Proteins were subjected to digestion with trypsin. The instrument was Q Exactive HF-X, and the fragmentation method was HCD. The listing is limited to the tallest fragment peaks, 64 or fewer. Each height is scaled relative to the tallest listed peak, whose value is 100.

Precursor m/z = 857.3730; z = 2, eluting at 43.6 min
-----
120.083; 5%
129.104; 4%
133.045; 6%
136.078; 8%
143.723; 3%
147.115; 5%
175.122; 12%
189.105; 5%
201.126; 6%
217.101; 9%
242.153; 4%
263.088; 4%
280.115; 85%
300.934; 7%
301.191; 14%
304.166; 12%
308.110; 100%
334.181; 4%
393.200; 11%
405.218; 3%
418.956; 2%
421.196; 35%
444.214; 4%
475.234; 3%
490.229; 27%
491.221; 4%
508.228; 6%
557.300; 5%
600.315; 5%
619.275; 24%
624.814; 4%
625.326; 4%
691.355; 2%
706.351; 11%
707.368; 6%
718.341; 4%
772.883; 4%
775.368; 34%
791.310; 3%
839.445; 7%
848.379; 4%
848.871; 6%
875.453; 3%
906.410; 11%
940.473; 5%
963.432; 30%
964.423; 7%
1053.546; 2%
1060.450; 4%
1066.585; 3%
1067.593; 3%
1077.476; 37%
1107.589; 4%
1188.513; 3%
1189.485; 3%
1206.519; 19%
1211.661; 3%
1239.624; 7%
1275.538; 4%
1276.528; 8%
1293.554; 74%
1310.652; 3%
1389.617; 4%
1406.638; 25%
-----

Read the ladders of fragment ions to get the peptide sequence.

Precursor record: m/z 857.3730 | charge 2+ | neutral mass 1712.731 Da.

The y ladder begins at 19.018 (water plus a proton) and is read from the C-terminus:
y1 175.122: +156.104 = R
y2 304.166: +129.044 = E
y? 490.229: +186.063 = tentatively W, or A + D, or E + G, order unknown
y? 619.275: +129.046 = E
y? 718.341: +99.066 = V
y? 775.368: +57.027 = G
y? 906.410: +131.042 = M
y? 963.432: +57.022 = G
y? 1077.476: +114.044 = N
y? 1206.519: +129.043 = E
y? 1293.554: +87.035 = S
y? 1406.638: +113.084 = L/I
Subtract the last y ion from the whole peptide (MH+): 307.10 = tentatively C(+57.02) + F, order unknown

We read the b series from the N-terminus, starting from a proton (1.007):
b2 308.110: +307.103 = tentatively C(+57.02) + F, order unknown
b3 421.196: +113.086 = L/I
b4 508.228: +87.032 = S

Result: [gap 307.103]LSENGMGVE[gap 186.063]ER, incomplete where a mass is shown. Each L may be isoleucine.

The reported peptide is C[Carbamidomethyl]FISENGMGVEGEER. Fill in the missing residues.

C[Carbamidomethyl]F accounts for the 307.103 gap (calc. 307.099).
GE accounts for the 186.063 gap (calc. 186.064).
The peptide's calculated mass is 1712.713 Da.

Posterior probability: 0.99
Ion assignments: {"175.122": "y1+", "304.166": "y2+", "490.229": "y4+", "619.275": "y5+", "718.341": "y6+", "775.368": "y7+", "906.410": "y8+", "963.432": "y9+", "1077.476": "y10+", "1206.519": "y11+", "1293.554": "y12+", "1406.638": "y13+", "308.110": "b2+", "421.196": "b3+", "508.228": "b4+", "1060.450": "y10-NH3+", "1188.513": "y11-H2O+", "1189.485": "y11-NH3+", "1275.538": "y12-H2O+", "1276.528": "y12-NH3+", "1389.617": "y13-NH3+", "791.310": "b7-NH3+", "133.045": "a1+", "280.115": "a2+", "393.200": "a3+", "201.126": "int IS", "444.214": "int ISEN", "120.083": "F immonium"}
Probably mixed in: GLYAAGELTGGLHGENR, 2+, precursor 857.94. Ions: b3+ 334.181, b4+ 405.218, y4+ 475.234, y9+ 940.473, y12+ 1239.624, y13+ 1310.652